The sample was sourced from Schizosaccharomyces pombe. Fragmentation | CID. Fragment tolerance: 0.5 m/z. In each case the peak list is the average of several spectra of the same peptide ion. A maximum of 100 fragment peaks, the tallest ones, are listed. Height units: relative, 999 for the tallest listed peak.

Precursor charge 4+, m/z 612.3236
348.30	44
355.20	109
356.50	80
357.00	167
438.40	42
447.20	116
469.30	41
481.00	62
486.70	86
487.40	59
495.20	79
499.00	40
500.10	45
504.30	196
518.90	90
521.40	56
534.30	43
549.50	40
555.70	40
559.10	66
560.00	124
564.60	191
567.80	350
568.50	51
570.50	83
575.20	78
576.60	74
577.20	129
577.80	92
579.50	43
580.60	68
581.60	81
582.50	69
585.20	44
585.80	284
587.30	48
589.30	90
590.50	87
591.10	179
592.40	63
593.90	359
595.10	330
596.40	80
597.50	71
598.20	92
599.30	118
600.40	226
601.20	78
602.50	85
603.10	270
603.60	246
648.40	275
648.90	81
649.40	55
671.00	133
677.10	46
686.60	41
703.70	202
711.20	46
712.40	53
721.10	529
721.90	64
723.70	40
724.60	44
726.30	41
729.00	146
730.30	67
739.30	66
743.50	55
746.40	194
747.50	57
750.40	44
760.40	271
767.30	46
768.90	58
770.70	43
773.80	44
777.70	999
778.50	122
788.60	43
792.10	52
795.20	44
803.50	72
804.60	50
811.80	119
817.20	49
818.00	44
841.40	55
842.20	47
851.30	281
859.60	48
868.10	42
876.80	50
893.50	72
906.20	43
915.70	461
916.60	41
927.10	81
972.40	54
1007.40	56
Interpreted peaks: 447.20 (y7++); 504.30 (y4+); 518.90 (b14+++); 564.60 (b10++); 567.80 (b15+++); 599.30 (y5-H2O+); 600.40 (y5-NH3+); 721.10 (b13++); 746.40 (y6+); 747.50 (y6+ isotope); 777.70 (b14++); 811.80 (y13++); 851.30 (b15++); 893.50 (y7+); 915.70 (b16++); 927.10 (y15++)
Suggested sequence: RAPVAVTEFRPSELFELNENK
How sure: 0.99
Intensity explained: 36%; Bonds covered: 8 of 20; Organism: Schizosaccharomyces pombe